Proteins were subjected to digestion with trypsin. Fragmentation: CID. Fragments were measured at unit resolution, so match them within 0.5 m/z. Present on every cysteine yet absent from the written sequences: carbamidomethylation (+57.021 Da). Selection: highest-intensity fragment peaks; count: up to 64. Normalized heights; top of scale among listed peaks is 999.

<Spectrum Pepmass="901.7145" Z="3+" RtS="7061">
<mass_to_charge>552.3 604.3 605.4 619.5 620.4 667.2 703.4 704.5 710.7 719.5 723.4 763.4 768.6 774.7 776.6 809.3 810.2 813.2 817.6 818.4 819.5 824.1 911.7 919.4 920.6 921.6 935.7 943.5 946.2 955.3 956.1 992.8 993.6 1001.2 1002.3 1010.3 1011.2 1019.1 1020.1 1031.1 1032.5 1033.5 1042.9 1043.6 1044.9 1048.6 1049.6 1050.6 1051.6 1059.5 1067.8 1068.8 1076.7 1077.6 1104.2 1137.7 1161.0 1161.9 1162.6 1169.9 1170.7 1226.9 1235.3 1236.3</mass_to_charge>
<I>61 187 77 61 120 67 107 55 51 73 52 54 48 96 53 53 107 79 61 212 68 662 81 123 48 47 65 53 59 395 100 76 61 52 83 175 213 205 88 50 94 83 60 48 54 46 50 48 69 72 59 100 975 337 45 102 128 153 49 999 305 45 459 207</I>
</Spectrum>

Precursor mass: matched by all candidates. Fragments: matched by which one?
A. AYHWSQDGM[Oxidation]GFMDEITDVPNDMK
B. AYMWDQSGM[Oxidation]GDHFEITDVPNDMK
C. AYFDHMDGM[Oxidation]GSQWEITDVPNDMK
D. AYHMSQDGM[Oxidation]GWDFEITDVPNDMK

B: AYMWDQSGM[Oxidation]GDHFEITDVPNDMK.

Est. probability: 0.99
Labelled peaks: 552.3 is b4; 604.3 is y5; 605.4 is y5 isotope; 667.2 is b5; 703.4 is y6; 704.5 is y6 isotope; 723.4 is y12++; 818.4 is y7; 819.5 is y7 isotope; 824.1 is y21+++; 911.7 is y16++; 919.4 is y8; 920.6 is y8 isotope; 943.5 is b16++; 955.3 is y17++; 1019.1 is y18++; 1032.5 is y9; 1076.7 is y19++; 1161.0 is y20-NH3++ or y20-H2O++; 1169.9 is y20++; 1235.3 is y21++